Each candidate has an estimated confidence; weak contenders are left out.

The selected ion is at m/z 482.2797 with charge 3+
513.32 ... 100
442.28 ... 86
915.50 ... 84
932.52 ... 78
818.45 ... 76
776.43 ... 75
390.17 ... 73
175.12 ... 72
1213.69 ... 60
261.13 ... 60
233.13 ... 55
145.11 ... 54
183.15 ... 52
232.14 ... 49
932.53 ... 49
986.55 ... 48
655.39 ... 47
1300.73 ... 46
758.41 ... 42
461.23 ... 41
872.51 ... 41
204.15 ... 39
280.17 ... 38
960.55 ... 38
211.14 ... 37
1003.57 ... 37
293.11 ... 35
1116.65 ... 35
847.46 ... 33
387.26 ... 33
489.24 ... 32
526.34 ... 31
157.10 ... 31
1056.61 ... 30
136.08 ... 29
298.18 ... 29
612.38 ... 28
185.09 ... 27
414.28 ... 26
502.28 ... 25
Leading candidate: [+144.1021]-SPLAPYEVLRR
Est. probability: 0.99
Not ruled out: none in contention
Modifications: an iTRAQ 4-plex tag on the N-terminus
Formula: C63[13C]3H109N18[15N]O17
Calculated mass: 1443.8320 Da
Precursor error: -10.2 ppm
Intensity explained: 62%
Cleavages seen: 5 of 10
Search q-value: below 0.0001
Peaks accounted for:
imm. Y	136.08
tag ion	145.11
y1	175.12
internal PL-CO	183.15
a1	204.15
internal PL	211.14
b1	232.14
internal YE	293.11
internal PYE	390.17
a3	414.28
b3	442.28
internal PYEV	489.24
y8^2	502.28
b4	513.32
y4-NH3	526.34
y5-NH3	655.39
y6-NH3	818.45
y7-NH3	915.50
y7	932.53
y8-NH3	986.55
y8	1003.57
y9	1116.65
y10	1213.69

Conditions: Material from Acidithiobacillus ferrooxidans ATCC 53993 was analysed. Conditions of this sample: strain: ATCC 53993; material: cells; itraq mix: control (114), adapted to 100 mM CdSO4 (115), 60 min shock in 75 mM CdSO4 (116). The protease here was trypsin. Instrument: TripleTOF 5600.